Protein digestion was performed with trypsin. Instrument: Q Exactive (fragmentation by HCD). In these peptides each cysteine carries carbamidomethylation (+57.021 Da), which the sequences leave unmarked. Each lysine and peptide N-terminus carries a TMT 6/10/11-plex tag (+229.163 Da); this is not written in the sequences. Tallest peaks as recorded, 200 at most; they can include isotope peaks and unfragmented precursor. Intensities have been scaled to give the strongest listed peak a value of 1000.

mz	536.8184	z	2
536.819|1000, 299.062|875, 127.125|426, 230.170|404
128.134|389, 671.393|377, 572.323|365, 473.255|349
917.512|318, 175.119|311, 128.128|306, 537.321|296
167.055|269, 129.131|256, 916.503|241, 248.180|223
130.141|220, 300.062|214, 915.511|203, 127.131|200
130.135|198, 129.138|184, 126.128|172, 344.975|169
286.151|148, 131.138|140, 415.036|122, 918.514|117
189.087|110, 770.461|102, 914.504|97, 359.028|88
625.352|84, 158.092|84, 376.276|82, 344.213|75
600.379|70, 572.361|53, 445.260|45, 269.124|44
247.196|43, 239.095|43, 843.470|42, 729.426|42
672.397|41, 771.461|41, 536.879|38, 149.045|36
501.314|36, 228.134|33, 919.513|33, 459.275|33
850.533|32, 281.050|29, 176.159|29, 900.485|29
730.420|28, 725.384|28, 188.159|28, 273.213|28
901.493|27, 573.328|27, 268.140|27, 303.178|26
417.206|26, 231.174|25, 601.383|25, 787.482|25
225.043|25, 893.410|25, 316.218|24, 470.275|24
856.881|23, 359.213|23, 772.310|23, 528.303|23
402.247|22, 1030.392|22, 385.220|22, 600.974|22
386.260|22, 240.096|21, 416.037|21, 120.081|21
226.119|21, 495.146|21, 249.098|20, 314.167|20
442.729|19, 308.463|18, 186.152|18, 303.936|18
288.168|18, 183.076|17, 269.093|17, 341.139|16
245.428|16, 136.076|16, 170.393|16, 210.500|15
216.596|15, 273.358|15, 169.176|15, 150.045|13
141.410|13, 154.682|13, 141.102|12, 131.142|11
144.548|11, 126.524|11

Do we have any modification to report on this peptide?
No modification to report.

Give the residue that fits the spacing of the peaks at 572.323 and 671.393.
Measured gap 99.070 versus residue mass 99.068: a match to valine (V).

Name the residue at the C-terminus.
Arginine (R).

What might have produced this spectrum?
NEVVVQR
Assignment confidence: 99%

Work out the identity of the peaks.
175.119 y1, 303.178 y2, 402.247 y3, 501.314 y4, 600.379 y5, 729.426 y6, 344.213 b1, 473.255 b2, 572.323 b3, 671.393 b4, 770.461 b5, 158.092 y1-NH3, 286.151 y2-NH3, 385.220 y3-NH3, 316.218 a1, 445.260 a2, 528.303 precursor-NH3 2+, 536.819 precursor 2+, 230.170 whole tag, 126.128 reporter ion, 127.125 reporter ion, 127.131 reporter ion, 128.128 reporter ion, 128.134 reporter ion, 129.131 reporter ion, 129.138 reporter ion, 130.135 reporter ion, 130.141 reporter ion, 131.138 reporter ion, 131.142 reporter ion, 231.174 whole tag M+1, 537.321 precursor 2+ M+1, 573.328 b3 M+1, 601.383 y5 M+1, 672.397 b4 M+1, 771.461 b5 M+1

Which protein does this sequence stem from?
Gelsolin (GSN, P06396), residues 182 to 188; number of other genes with the same peptide: 1.

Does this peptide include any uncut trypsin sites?
None were missed.